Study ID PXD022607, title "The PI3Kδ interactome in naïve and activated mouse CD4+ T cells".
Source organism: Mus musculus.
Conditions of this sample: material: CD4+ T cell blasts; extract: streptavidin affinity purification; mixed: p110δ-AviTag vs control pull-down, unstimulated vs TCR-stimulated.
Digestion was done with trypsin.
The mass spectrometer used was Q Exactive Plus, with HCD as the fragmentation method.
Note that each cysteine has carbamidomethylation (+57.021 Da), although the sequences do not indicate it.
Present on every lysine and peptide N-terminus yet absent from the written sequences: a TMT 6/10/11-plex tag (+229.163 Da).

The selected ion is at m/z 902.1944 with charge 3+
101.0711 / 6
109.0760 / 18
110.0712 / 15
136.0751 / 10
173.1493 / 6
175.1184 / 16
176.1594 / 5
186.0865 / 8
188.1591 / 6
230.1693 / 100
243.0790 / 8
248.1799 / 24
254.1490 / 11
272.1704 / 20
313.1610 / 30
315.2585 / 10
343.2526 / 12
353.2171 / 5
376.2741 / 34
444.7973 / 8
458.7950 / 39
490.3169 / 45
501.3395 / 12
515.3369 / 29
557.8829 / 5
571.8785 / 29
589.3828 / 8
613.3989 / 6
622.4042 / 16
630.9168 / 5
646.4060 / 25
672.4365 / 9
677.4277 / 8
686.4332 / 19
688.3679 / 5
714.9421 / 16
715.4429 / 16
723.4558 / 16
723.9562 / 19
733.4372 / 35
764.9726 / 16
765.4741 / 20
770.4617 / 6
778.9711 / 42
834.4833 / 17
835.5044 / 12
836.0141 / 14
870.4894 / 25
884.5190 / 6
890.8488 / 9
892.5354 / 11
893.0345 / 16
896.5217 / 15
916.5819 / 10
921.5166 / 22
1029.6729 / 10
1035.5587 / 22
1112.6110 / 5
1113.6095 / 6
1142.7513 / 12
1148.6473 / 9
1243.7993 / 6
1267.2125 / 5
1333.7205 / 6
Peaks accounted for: [(376.2741, "y1"), (490.3169, "y2"), (589.3828, "y3"), (646.4060, "y4"), (733.4372, "y5"), (834.4833, "y6"), (921.5166, "y7"), (1035.5587, "y8"), (1148.6473, "y9"), (1333.7205, "y11"), (343.2526, "b1"), (916.5819, "b4"), (458.7950, "b4^2+"), (1029.6729, "b5"), (515.3369, "b5^2+"), (1142.7513, "b6"), (571.8785, "b6^2+"), (1243.7993, "b7"), (622.4042, "b7^2+"), (686.4332, "b8^2+"), (714.9421, "b9^2+"), (778.9711, "b10^2+"), (892.5354, "b12^2+"), (613.3989, "b7-H2O^2+"), (677.4277, "b8-H2O^2+"), (770.4617, "b10-NH3^2+"), (315.2585, "a1"), (896.5217, "precursor-NH3^3+"), (186.0865, "int. QG"), (101.0711, "immonium Q"), (230.1693, "cleaved tag"), (715.4429, "b9^2+ isotope"), (893.0345, "b12^2+ isotope")]
Proposed sequence: ISKEILTQGQLNSTSGVNK
P(correct): 99%
PTMs: only the fixed ones | Molecular formula: C109[13C]12H209N28[15N]3O37 | Calculated monoisotopic mass: 2703.5739 Da | Precursor error: -4.6 ppm | Explained intensity: 64% | Cleavages seen: 16 of 18 | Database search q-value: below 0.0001 | Protein match: Lysine-specific demethylase 9 (Rsbn1, Q80T69) | Protein positions: 288-306